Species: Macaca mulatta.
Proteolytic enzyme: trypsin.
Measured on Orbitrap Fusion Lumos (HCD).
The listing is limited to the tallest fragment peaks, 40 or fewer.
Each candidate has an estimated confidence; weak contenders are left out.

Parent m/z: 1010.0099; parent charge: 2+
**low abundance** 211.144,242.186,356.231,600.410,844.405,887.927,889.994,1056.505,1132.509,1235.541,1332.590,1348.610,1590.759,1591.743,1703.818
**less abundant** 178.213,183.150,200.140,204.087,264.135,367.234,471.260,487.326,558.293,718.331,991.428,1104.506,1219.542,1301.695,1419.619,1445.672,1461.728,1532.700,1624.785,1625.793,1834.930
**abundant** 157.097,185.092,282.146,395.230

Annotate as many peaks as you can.
ion	m/z
y4	487.326
y5	600.410
y12	1301.695
y13	1461.728
y14	1624.785
y16	1834.930
b2	185.092
b3	282.146
b4	395.230
b5	558.293
b6	718.331
b9	991.428
b10	1104.506
b11	1219.542
b13	1419.619
b14	1532.700
b16^2+	887.927
b3-H2O	264.135
a2	157.097
a4	367.234
internal-PL-CO	183.150
internal-PL	211.144
internal-LK	242.186
internal-LKN	356.231
internal-PPLY	471.260
y14 isotope	1625.793

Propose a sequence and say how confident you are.
SPPLYC[Carbamidomethyl]GSEIDAELKNIL [0.85]; else PSPLYC[Carbamidomethyl]GSEIDAELKNIL [0.10]

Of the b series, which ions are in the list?
b2, b3, b4, b5, b6, b9, b10, b11, b13, b14 and b16.

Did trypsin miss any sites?
Number missed: 1, directly after K15.